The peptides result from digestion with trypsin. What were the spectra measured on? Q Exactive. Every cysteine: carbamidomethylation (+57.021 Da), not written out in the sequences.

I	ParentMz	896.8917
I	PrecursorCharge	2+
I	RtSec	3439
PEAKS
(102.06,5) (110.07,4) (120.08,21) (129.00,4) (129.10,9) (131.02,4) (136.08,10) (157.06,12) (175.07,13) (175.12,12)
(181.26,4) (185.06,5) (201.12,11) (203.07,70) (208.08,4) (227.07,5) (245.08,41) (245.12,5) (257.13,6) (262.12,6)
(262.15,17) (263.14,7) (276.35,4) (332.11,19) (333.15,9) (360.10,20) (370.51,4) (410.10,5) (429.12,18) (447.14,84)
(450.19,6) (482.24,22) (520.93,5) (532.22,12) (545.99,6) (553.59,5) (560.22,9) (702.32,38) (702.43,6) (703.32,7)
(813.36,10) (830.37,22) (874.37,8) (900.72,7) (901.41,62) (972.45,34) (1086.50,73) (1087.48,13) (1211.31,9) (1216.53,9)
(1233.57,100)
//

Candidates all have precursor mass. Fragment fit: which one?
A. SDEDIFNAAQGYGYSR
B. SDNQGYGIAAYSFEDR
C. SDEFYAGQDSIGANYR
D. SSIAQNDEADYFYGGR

A, sequence SDEDIFNAAQGYGYSR.

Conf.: confident
Interpreted peaks: 102.06 = imm E; 120.08 = imm F; 136.08 = imm Y; 175.07 = a2; 175.12 = y1; 185.06 = b2-H2O; 203.07 = b2; 227.07 = int(DE-H2O); 245.08 = int(DE); 245.12 = y2-NH3; 257.13 = int(NAA); 262.12 = int(FN); 262.15 = y2; 332.11 = b3; 333.15 = int(FNA); 360.10 = int(DED); 429.12 = b4-H2O; 447.14 = b4; 482.24 = y4; 532.22 = a5; 560.22 = b5; 702.32 = y6; 813.36 = y7-NH3; 830.37 = y7; 874.37 = b8-H2O; 901.41 = y8; 972.45 = y9; 1086.50 = y10; 1216.53 = y11-NH3; 1233.57 = y11